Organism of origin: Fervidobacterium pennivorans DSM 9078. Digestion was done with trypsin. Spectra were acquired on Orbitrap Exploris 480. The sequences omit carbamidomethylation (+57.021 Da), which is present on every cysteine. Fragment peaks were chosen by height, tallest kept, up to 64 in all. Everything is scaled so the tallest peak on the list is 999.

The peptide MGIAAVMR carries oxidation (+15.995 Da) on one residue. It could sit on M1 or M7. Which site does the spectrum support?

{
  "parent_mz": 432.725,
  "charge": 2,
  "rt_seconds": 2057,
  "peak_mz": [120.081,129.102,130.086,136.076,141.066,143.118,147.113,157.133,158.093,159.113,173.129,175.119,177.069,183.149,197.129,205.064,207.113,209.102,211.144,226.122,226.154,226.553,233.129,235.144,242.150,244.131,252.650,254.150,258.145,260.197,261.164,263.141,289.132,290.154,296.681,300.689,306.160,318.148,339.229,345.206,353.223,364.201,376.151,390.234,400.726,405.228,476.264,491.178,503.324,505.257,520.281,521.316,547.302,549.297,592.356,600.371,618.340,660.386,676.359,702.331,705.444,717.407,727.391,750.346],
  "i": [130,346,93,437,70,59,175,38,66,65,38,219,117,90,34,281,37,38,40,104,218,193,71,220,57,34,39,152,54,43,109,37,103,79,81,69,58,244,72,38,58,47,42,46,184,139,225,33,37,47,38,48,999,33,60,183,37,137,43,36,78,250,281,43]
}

M(ox)GIAAVMR, with M1 as the site. b2 at 205.064, y5 at 547.302 and y7 at 717.407 can be explained by M1 but not by M7.

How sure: 0.99
Annotation: {"547.302": "y5", "205.064": "b2", "717.407": "y7", "318.148": "b3", "476.264": "y4", "175.119": "y1", "400.726": "precursor-CH4SO++", "254.150": "b3-CH4SO", "405.228": "y3", "660.386": "y6", "177.069": "a2", "289.132": "y2-NH3", "290.154": "a3", "141.066": "b2-CH4SO", "158.093": "y1-NH3", "306.160": "y2", "242.150": "GIA internal"}